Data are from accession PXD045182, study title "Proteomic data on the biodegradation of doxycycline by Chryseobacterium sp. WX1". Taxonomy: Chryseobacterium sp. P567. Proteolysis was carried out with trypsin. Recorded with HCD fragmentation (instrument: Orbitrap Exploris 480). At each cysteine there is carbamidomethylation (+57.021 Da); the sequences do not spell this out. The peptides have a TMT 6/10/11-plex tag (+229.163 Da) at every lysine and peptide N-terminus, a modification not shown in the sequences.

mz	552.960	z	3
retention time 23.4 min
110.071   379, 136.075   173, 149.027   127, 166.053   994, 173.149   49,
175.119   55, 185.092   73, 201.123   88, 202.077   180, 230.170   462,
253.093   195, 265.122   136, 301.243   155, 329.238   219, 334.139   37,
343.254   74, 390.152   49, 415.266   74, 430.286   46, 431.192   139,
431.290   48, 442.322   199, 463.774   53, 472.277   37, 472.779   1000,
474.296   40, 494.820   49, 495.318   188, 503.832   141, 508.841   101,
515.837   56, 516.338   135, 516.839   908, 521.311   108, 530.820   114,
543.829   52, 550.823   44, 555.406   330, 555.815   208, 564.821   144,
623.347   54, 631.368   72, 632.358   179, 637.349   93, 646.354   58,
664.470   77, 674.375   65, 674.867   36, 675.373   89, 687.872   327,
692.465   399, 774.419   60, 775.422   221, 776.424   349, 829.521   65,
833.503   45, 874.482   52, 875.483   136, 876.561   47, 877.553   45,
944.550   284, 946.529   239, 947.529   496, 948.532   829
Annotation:
  166.053 y1
  265.122 y2
  343.254 b1
  442.322 b2
  555.406 b3
  692.465 b4
  829.521 b5
  415.266 b5 2+
  944.550 b6
  472.779 b6 2+
  564.821 b8 2+
  646.354 b9 2+
  201.123 y2-CH4SO
  463.774 b6-H2O 2+
  555.815 b8-H2O 2+
  637.349 b9-H2O 2+
  687.872 b10-H2O 2+
  664.470 a4
  185.092 internal PS
  253.093 internal HD
  390.152 internal HHD
  110.071 imm(H)
  136.075 imm(Y)
  230.170 cleaved tag
Ranked matches: {"LVIHHDPSYTVM[+15.9949]": "99%"}
Chemical formula: C72[13C]4H118N17[15N]O21S
Calculated mass: 1655.8544 Da
Backbone bonds with an ion: 10 of 11
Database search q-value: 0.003
Cleavage: one end was not made by the enzyme
Residues whose order the peaks leave open: P7-S8